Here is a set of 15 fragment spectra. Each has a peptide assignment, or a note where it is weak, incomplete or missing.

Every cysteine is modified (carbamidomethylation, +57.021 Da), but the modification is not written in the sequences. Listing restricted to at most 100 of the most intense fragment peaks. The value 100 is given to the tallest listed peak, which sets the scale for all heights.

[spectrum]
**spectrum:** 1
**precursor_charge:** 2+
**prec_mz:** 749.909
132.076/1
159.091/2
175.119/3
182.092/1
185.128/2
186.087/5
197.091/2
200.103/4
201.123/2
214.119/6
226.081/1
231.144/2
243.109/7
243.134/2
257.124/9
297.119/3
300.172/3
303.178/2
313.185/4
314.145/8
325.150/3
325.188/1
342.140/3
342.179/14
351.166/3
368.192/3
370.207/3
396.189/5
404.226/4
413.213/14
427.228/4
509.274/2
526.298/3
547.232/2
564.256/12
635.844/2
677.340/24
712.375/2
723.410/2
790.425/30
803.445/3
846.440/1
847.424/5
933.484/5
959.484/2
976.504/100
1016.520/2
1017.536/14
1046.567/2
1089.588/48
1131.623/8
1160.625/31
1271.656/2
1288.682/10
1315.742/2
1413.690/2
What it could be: unidentified

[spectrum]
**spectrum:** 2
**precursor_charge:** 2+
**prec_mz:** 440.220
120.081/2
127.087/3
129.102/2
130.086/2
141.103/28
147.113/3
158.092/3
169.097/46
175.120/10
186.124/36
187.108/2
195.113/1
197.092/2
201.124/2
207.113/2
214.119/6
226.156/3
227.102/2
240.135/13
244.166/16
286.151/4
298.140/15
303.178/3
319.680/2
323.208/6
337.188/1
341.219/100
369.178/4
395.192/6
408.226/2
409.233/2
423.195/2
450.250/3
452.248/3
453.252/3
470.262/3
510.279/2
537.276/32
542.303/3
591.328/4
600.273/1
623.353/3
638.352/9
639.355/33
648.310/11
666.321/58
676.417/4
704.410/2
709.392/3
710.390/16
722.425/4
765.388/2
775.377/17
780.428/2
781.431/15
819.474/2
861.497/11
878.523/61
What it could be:
1. NVESFQR (98%)
Peak labels:
  120.081 F immonium
  158.092 y1-NH3+
  175.120 y1+
  186.124 a2+
  197.092 b2-NH3+
  214.119 b2+
  286.151 y2-NH3+
  303.178 y2+
  450.250 y3+
  537.276 y4+
  648.310 y5-H2O+
  666.321 y5+
  765.388 y6+

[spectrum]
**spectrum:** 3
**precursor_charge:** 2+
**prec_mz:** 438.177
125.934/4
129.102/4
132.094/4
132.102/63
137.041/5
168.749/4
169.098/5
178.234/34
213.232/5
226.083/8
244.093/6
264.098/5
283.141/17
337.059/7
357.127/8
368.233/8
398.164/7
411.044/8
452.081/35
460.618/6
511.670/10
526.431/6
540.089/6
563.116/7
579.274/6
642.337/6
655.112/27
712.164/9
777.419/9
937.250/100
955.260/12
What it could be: not identified

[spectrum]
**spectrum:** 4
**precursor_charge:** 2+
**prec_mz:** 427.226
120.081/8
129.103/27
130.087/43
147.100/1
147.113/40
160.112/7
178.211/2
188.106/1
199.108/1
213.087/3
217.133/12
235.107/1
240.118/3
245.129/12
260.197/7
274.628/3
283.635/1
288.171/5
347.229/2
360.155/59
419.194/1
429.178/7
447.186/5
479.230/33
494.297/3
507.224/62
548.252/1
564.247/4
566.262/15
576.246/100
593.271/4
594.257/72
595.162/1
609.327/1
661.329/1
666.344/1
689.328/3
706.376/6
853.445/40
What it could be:
1. FPFDSIK (60%)
Peak labels:
  120.081 F immonium
  129.103 y1-H2O+
  130.087 y1-NH3+
  147.113 y1+
  217.133 a2+
  245.129 b2+
  260.197 y2+
  347.229 y3+
  360.155 int(PFD)
  447.186 int(PFDS)
  479.230 a4+
  507.224 b4+
  566.262 a5+
  576.246 b5-H2O+
  594.257 b5+
  609.327 y5+
  689.328 b6-H2O+
  706.376 y6+
  853.445 precursor+

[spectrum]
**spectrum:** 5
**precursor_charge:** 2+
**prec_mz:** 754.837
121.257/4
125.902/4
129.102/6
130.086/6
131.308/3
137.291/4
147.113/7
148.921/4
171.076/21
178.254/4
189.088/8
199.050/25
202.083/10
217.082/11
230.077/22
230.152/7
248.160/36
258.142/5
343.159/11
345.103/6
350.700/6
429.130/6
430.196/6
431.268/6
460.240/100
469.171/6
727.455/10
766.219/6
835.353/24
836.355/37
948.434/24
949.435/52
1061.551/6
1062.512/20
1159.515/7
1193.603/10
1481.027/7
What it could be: no confident match

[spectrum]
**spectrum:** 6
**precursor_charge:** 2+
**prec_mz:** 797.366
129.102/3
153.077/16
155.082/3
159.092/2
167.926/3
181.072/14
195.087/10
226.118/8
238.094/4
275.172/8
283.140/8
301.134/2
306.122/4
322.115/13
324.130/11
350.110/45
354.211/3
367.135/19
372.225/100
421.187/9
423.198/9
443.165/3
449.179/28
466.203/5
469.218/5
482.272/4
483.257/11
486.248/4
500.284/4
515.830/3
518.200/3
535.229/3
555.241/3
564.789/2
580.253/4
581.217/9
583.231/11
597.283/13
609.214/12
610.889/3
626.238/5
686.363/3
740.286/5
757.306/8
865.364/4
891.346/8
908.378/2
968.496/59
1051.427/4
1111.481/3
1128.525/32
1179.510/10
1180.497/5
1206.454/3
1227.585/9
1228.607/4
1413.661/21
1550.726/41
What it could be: unknown

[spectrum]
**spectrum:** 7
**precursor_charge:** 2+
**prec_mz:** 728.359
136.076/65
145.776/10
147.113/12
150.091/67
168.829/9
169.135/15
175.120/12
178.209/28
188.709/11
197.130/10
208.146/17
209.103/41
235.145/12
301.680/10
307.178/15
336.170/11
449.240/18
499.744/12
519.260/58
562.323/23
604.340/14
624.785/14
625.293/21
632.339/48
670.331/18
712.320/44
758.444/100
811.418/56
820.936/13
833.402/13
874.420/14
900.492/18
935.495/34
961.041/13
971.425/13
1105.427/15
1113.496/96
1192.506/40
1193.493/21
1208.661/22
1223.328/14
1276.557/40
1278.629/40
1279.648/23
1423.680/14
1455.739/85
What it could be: not identified

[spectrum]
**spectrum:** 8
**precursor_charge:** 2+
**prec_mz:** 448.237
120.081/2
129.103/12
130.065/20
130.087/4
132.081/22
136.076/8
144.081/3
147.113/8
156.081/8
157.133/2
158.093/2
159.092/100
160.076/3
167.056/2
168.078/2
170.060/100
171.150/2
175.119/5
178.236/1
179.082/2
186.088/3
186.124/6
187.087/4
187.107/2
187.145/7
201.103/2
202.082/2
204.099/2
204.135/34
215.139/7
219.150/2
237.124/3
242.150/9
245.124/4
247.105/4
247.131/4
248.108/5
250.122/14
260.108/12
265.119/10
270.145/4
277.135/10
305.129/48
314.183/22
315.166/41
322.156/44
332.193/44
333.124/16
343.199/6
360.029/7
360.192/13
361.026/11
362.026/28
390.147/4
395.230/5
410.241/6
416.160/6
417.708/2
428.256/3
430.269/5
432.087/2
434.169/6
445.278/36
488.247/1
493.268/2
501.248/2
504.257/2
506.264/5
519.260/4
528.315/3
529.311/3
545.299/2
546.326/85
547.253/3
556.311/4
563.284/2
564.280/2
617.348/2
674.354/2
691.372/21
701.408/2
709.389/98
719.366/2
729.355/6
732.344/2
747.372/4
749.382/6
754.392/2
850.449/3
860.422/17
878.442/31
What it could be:
1. WYTLQGK (98%)
Peak labels:
  129.103 y1-H2O+
  130.087 y1-NH3+
  136.076 Y immonium
  147.113 y1+
  158.093 int(QG-CO)
  159.092 W immonium
  186.088 int(QG)
  186.124 y2-H2O+
  187.107 y2-NH3+
  187.145 int(TL-CO)
  204.135 y2+
  215.139 int(TL)
  237.124 int(YT-CO)
  242.150 int(LQ)
  265.119 int(YT)
  314.183 y3-H2O+
  315.166 y3-NH3+
  322.156 a2+
  332.193 y3+
  343.199 int(TLQ)
  428.256 y4-NH3+
  445.278 y4+
  506.264 int(YTLQ)
  528.315 y5-H2O+
  546.326 y5+
  564.280 b4+
  691.372 y6-H2O+
  709.389 y6+

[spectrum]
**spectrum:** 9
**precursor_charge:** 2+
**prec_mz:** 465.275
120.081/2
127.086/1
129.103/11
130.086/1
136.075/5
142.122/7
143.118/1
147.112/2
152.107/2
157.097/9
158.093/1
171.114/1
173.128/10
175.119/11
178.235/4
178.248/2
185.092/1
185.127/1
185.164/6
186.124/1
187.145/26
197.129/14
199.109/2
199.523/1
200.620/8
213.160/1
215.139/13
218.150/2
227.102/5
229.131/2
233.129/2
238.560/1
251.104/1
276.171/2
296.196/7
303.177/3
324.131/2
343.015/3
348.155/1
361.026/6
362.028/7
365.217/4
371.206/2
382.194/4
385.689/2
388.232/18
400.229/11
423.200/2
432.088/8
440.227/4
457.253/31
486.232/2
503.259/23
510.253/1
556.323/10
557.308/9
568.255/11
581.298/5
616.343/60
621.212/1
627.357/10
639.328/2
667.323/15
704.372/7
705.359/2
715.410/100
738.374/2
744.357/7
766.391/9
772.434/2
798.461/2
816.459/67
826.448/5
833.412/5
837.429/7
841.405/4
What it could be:
1. ITVIDNVR (98%)
Peak labels:
  158.093 y1-NH3+
  175.119 y1+
  185.164 int(VI-CO)
  187.145 a2+
  197.129 b2-H2O+
  213.160 int(VI)
  215.139 b2+
  296.196 b3-H2O+
  371.206 y3-NH3+
  388.232 y3+
  486.232 y4-NH3+
  503.259 y4+
  616.343 y5+
  715.410 y6+
  816.459 y7+

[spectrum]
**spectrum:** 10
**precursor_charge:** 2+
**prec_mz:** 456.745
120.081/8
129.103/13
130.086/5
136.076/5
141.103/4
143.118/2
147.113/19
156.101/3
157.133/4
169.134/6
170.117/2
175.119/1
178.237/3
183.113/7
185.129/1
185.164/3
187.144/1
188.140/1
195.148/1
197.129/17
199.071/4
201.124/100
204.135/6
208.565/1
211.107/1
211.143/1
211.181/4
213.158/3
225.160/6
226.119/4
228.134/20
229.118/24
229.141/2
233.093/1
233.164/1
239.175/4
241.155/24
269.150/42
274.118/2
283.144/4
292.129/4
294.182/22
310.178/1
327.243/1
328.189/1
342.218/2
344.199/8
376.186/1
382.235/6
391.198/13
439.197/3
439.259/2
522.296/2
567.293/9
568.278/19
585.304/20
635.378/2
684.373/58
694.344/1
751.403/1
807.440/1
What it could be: unknown

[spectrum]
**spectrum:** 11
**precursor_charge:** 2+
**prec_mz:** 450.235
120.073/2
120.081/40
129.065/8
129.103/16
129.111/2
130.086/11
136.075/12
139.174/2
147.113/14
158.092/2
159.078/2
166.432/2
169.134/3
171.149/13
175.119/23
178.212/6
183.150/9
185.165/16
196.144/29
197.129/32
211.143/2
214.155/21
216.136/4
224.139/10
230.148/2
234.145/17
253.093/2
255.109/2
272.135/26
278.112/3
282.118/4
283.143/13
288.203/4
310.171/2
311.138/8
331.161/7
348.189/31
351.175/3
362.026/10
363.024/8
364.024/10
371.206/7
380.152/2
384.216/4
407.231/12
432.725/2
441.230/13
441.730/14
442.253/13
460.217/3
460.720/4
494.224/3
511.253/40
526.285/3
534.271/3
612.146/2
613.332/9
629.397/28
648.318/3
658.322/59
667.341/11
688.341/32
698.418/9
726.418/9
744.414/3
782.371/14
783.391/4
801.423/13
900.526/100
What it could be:
1. QIFYNSK (95%)
Peak labels:
  120.081 F immonium
  129.103 y1-H2O+
  130.086 y1-NH3+
  136.075 Y immonium
  147.113 y1+
  214.155 a2+
  216.136 y2-H2O+
  224.139 b2-H2O+
  234.145 y2+
  331.161 y3-NH3+
  348.189 y3+
  371.206 b3-H2O+
  441.230 precursor-H2O++
  441.730 precursor-H2O++ 13C
  494.224 y4-NH3+
  511.253 y4+
  534.271 b4-H2O+
  648.318 b5-H2O+
  658.322 y5+

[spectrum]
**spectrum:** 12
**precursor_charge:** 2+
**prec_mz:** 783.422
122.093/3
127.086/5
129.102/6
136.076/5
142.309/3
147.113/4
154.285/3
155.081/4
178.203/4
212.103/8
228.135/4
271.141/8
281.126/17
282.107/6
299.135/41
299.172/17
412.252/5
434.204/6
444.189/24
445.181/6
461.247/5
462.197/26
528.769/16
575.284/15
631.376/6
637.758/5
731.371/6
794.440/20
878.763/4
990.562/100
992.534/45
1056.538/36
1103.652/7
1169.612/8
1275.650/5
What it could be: unknown

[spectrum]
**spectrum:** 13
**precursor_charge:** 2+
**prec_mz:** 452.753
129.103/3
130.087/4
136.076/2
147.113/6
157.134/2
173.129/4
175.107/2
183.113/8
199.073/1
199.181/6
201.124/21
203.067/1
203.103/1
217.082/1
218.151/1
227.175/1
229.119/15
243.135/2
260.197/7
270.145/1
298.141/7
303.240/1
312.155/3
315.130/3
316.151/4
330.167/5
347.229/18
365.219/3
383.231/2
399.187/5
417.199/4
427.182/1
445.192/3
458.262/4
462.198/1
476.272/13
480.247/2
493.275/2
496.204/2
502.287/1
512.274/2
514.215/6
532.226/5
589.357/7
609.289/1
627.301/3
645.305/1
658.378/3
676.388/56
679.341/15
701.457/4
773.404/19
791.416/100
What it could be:
1. IDSLESLK (98%)
Peak labels:
  129.103 y1-H2O+
  130.087 y1-NH3+
  147.113 y1+
  199.073 int(ES-H2O)
  201.124 a2+
  203.067 int(DS)
  217.082 int(ES)
  229.119 b2+
  243.135 int(LE)
  260.197 y2+
  298.141 b3-H2O+
  312.155 int(SLE-H2O)
  316.151 b3+
  330.167 int(SLE)
  347.229 y3+
  417.199 int(SLES)
  445.192 int(DSLE)
  458.262 y4-H2O+
  476.272 y4+
  589.357 y5+
  627.301 b6-H2O+
  645.305 b6+
  658.378 y6-H2O+
  676.388 y6+
  773.404 y7-H2O+
  791.416 y7+

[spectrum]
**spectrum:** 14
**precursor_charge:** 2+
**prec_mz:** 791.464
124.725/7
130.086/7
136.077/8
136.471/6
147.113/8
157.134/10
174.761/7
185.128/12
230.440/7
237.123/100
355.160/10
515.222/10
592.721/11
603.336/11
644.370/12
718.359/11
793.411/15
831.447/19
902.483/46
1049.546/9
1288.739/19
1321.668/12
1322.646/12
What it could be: unknown

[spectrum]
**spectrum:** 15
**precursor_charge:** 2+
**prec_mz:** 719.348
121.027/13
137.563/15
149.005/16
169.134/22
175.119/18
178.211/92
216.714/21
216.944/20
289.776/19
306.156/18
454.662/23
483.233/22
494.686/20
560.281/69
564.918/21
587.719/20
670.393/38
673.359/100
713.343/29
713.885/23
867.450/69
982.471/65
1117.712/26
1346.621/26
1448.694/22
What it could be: unidentified

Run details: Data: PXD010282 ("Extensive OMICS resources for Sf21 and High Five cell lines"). The study covers Spodoptera frugiperda and Trichoplusia ni. Proteins were cut into peptides with trypsin. Fragment peaks have been charge-reduced to 1+ wherever their charge could be determined.